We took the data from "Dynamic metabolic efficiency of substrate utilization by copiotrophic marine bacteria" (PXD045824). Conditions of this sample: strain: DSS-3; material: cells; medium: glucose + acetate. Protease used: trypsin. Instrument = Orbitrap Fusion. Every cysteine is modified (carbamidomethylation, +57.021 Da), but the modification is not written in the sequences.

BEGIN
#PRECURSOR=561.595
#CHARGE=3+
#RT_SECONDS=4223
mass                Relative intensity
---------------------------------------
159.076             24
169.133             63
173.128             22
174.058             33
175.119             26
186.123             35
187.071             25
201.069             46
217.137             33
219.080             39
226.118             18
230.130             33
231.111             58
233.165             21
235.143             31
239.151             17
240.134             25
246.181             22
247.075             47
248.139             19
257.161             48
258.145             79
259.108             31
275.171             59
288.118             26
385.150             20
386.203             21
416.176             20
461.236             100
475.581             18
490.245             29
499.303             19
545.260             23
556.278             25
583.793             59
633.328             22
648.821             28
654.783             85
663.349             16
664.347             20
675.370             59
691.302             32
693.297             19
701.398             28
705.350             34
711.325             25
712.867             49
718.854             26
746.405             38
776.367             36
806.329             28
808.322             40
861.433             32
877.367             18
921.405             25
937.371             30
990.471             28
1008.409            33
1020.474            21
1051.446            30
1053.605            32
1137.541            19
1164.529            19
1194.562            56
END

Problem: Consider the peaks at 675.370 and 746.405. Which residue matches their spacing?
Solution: The peaks are 71.035 apart, matching alanine (A) with residue mass 71.037.

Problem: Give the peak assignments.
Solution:
m/z 219.080: a2
m/z 247.075: b2
m/z 257.161: y2-H2O
m/z 258.145: y2-NH3
m/z 275.171: y2
m/z 288.118: TGE internal
m/z 386.203: y3-H2O
m/z 416.176: TGEQ internal
m/z 461.236: y4
m/z 545.260: y5-NH3
m/z 675.370: y6
m/z 693.297: b7
m/z 718.854: y14^2+
m/z 746.405: y7
m/z 776.367: y15^2+
m/z 861.433: y8
m/z 937.371: b9
m/z 990.471: y9
m/z 1008.409: b10
m/z 1137.541: y10
m/z 1194.562: y11

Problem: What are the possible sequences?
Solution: MDGGKGFEDALTGEQK (confidence 99%)

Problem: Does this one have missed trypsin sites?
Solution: n = 1; after K5.